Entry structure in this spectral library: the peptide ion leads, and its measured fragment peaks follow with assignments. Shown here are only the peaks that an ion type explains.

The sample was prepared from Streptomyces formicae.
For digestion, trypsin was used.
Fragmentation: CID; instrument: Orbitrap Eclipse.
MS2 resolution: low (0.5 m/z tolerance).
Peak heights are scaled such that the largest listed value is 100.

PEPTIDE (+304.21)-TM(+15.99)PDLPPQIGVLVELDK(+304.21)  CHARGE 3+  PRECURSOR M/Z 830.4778
451.33 28 y1
566.35 63 y2
567.30 19 y2 iso1
657.33 11 b9 2+
679.40 25 y3
685.89 17 b10 2+
735.84 100 b11 2+
790.40 14 y4-H2O
792.42 33 b12 2+
808.55 27 y4
809.53 14 y4 iso1
841.44 13 b13 2+
878.48 36 b5
879.45 19 b5 iso1
906.41 36 b14 2+
962.98 33 b15 2+
1020.54 11 y6 or b16 2+
Estimated confidence: 99%

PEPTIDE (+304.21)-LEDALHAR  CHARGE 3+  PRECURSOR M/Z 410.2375
175.05 7 y1
192.10 32 y3 2+
246.17 28 y2
248.57 16 y4 2+
284.15 53 y5 2+
341.65 31 y6 2+
367.22 5 b4 2+
383.21 100 y3
384.20 14 y3 iso1
397.14 6 y7-H2O 2+
404.27 37 precursor-H2O 3+
418.27 24 b1
492.21 13 b6 2+
496.33 37 y4
497.27 7 y4 iso1
527.92 7 b7 2+
547.32 23 b2
548.24 4 b2 iso1
567.41 8 y5
662.35 73 b3
663.37 16 b3 iso1
682.25 5 y6
733.39 52 b4
734.39 11 b4 iso1
846.49 14 b5
847.47 5 b5 iso1
Estimated confidence: 99%

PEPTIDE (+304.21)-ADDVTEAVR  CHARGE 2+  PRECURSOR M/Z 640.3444
328.13 5 y3-NH3
345.19 34 y3
376.29 11 b1
491.36 45 b2
588.32 14 b3-H2O
606.32 100 b3
631.28 20 precursor-H2O 2+
674.35 93 y6
675.35 8 y6 iso1
705.34 16 b4
789.39 64 y7
790.22 5 y7 iso1
806.38 7 b5
904.42 17 y8
935.46 46 b6
1006.51 22 b7
1105.55 38 b8
Estimated confidence: 99%

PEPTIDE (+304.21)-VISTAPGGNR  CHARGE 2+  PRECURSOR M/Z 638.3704
376.28 18 a1
404.28 65 b1
483.27 17 y5-NH3
500.12 12 y5
517.33 28 b2
629.30 45 precursor-H2O 2+
672.35 10 y7
705.33 13 b4
758.42 15 b5-H2O
759.33 36 y8
776.50 54 b5
872.47 100 y9
1101.55 15 b9
Estimated confidence: 99%

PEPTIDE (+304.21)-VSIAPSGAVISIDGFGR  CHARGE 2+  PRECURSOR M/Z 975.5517
376.26 7 a1
404.31 24 b1
436.25 38 y4
473.29 4 b2-H2O
491.32 16 b2
551.27 4 y5
576.44 7 a3
586.46 11 b3-H2O
604.45 24 b3
675.47 49 b4
751.46 9 y7
864.49 7 y8
987.56 3 b8
1086.68 11 b9
1091.61 4 y11
1178.67 5 y12
1199.77 12 b10
1275.74 100 y13
1276.71 17 y13 iso1
1346.72 55 y14
1347.77 10 y14 iso1
1381.85 4 b12-H2O
1459.83 15 y15
1514.88 51 b13
1515.93 8 b13 iso1
1546.80 63 y16
1547.79 13 y16 iso1
Estimated confidence: 99%